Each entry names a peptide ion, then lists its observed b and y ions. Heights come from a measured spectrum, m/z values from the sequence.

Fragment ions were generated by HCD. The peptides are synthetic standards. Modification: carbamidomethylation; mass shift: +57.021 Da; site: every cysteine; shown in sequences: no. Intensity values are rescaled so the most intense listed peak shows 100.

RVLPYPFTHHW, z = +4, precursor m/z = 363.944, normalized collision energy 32
205.097;6% [y1+],256.177;67% [b2+],342.156;40% [y2+],369.261;100% [b3+],412.696;15% [y6++],479.215;8% [y3+],580.263;10% [y4+],727.331;10% [y5+]
824.384;14% [y6+]

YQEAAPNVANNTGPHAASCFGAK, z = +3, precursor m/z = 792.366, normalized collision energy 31
147.113;8% [y1+],218.150;5% [y2+],275.171;13% [y3+],292.129;72% [b2+],421.172;29% [b3+],422.240;9% [y4+],474.721;2% [y9++],492.209;17% [b4+]
523.248;2% [y10++],551.759;4% [y11++],563.246;7% [b5+],582.270;9% [y5+],602.282;4% [y12++],659.304;3% [y13++],660.299;1% [b6+],669.302;16% [y6+]
716.325;9% [y14++],740.340;19% [y7+],751.844;21% [y15++],774.342;2% [b7+],801.378;14% [y16++],811.377;19% [y8+],858.400;10% [y17++],906.926;100% [y18++]
942.445;20% [y19++],948.436;5% [y9+],977.963;5% [y20++],1042.484;6% [y21++],1045.488;17% [y10+],1102.510;24% [y11+],1203.557;12% [y12+],1317.600;9% [y13+]
1431.643;16% [y14+],1502.681;18% [y15+],1601.749;2% [y16+]

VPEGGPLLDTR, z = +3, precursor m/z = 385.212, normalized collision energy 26
175.119;11% [y1+],197.128;4% [b2+],276.167;18% [y2+],391.194;79% [y3+],440.214;100% [b5+],504.278;63% [y4+],527.780;2% [y10++],537.267;27% [b6+]
617.362;9% [y5+],650.351;57% [b7+],828.457;2% [y8+]

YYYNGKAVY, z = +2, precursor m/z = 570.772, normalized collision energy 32
182.081;100% [y1+],281.150;6% [y2+],327.134;44% [b2+],480.282;5% [y4+],489.240;5% [y8++],537.303;15% [y5+],651.346;17% [y6+],661.262;5% [b5+]
814.409;34% [y7+],860.394;18% [b7+],959.462;22% [b8+],977.473;12% [y8+]

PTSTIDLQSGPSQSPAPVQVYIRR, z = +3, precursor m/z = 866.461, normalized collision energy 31
175.119;13% [y1+],199.108;38% [b2+],286.140;12% [b3+],304.187;3% [y4++],331.220;1% [y2+],353.722;2% [y5++],387.187;25% [b4+],417.751;3% [y6++]
500.271;7% [b5+],515.811;14% [y8++],599.856;11% [y10++],607.367;1% [y4+],615.298;22% [b6+],643.372;9% [y11++],707.402;3% [y12++],728.383;4% [b7+]
750.918;1% [y13++],799.444;24% [y14++],827.955;44% [y15++],856.441;4% [b8+],871.471;83% [y16++],935.500;51% [y17++],943.473;1% [b9+],992.042;70% [y18++]
1030.616;2% [y8+],1049.556;100% [y19++],1106.098;31% [y20++],1156.621;25% [y21++],1198.705;3% [y10+],1200.138;88% [y22++],1250.661;48% [y23++]

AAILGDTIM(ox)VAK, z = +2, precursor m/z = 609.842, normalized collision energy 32
143.081;15% [b2+],147.113;5% [y1+],218.150;7% [y2+],256.166;94% [b3+],317.218;8% [y3+],369.250;5% [b4+],426.271;1% [b5+],464.254;14% [y4+]
482.263;5% [y9++],538.805;1% [y10++],541.298;1% [b6+],577.338;6% [y5+],642.346;1% [b7+],678.385;13% [y6+],755.430;1% [b8+],793.412;14% [y7+]
850.434;100% [y8+],902.465;1% [b9+],963.518;50% [y9+],1076.602;4% [y10+],1147.639;1% [y11+]

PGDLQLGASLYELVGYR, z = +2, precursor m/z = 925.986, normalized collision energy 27
155.081;2% [b2+],175.119;6% [y1+],270.108;28% [b3+],383.193;22% [b4+],395.204;19% [y3+],511.251;38% [b5+],607.356;9% [y5+],624.335;32% [b6+]
681.357;4% [b7+],736.399;8% [y6+],752.394;12% [b8+],791.435;1% [y14++],839.426;5% [b9+],877.460;1% [y16++],899.462;20% [y7+],952.510;4% [b10+]
1012.546;12% [y8+],1099.578;36% [y9+],1115.573;3% [b11+],1170.615;19% [y10+],1227.637;100% [y11+],1244.616;4% [b12+],1340.721;55% [y12+],1357.700;4% [b13+]
1456.768;5% [b14+],1468.779;23% [y13+],1581.864;4% [y14+],1696.891;1% [y15+],1753.912;1% [y16+]